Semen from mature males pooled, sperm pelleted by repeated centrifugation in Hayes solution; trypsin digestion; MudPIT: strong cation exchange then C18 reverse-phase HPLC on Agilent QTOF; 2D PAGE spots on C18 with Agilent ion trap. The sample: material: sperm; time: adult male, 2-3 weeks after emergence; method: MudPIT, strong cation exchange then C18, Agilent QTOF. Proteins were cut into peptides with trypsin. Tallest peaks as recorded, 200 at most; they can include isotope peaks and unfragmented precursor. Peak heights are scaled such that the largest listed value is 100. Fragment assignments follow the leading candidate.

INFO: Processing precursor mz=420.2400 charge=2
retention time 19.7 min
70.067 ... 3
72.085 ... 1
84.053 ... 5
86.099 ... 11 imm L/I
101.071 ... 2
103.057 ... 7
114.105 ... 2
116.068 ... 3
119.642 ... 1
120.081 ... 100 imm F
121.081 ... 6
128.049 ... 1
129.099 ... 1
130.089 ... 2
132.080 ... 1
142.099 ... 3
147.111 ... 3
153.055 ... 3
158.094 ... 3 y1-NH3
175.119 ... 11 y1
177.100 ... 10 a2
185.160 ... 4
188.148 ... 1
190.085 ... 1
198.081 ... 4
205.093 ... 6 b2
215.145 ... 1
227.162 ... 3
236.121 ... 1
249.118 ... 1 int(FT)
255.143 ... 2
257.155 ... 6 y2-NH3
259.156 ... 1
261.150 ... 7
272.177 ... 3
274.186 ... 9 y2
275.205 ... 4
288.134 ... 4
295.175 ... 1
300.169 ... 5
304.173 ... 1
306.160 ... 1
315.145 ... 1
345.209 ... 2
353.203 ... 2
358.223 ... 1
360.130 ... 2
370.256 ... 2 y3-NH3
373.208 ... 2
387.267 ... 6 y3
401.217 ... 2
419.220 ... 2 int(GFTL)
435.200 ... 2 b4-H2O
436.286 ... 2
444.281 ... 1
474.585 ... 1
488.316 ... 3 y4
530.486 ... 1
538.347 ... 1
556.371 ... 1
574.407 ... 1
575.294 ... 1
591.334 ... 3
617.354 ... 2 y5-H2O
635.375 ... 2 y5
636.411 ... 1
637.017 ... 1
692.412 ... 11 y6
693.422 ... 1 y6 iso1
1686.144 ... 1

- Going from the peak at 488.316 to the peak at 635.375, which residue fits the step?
  The distance between the peaks is 147.059, which fits the residue mass of phenylalanine (F), 147.068.

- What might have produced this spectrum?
  FGFTLVR
Confidence in the match: confident
Alternatives: n/a

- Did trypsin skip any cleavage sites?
  Zero missed sites.

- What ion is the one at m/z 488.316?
  Assignment for m/z 488.316: y4, i.e. the last 4 residues (TLVR), charge 1+.

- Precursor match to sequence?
  Theoretical m/z 420.2423; mass error -5.6 ppm.